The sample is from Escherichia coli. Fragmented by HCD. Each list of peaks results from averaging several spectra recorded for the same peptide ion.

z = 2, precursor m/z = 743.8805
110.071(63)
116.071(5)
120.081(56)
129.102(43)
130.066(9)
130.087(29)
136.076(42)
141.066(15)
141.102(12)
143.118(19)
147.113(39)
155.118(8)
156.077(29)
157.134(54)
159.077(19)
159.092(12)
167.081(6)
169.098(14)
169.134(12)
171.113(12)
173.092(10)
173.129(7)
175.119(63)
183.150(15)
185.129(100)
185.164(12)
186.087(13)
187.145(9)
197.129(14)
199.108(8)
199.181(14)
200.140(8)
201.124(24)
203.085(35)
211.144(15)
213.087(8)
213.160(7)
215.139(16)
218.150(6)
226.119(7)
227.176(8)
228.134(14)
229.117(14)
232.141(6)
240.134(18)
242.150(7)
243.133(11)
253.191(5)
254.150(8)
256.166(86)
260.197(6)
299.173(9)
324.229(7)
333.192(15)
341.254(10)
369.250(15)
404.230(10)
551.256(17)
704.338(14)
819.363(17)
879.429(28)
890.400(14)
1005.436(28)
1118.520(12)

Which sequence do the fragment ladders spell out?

For precursor m/z 743.8805 and charge 2+: neutral mass 1485.746 Da.

For the y series, read from the C-terminus and start from water plus a proton (19.018):
y1 147.113: +128.095 = K
y2 333.192: +186.079 = W
y3 404.230: +71.038 = A
y? 704.338: +300.108 = perhaps H + Y, or N + W (order unknown)
y? 819.363: +115.025 = a gap consistent with D
y? 890.400: +71.037 = A
y? 1005.436: +115.036 = a gap consistent with D
y? 1118.520: +113.084 = L/I
Mass difference, last y ion to MH+: 368.23 = an unassigned stretch

b series, N-terminal end first, starting from the mass of a proton (1.007):
b2 185.129: +184.122 = perhaps A + L/I (order unknown)
b3 256.166: +71.037 = A
b4 369.250: +113.084 = L/I

The steps fix [184.122 Da]ALL[115.036 Da]A[115.025 Da][300.108 Da]AWK, where a mass stands for residues that they leave open. Mass does not tell L from I, so L stands for either.

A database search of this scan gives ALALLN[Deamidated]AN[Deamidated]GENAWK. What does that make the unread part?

184.122: AL, 184.121 by calculation
115.036: N[Deamidated], 115.027 by calculation
115.025: N[Deamidated], 115.027 by calculation
300.108: GEN, 300.107 by calculation
Peptide mass: 1485.746 Da (calculated).

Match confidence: secure, 98%
Fragment ions: y1-H2O (129.102); y1-NH3 (130.087); y1 (147.113); a2 (157.134); imm(W) (159.092); b2 (185.129); b3 (256.166); y2 (333.192); a4 (341.254); b4 (369.250); y3 (404.230); y6 (704.338); y7 (819.363); y8 (890.400); y9 (1005.436); y10 (1118.520)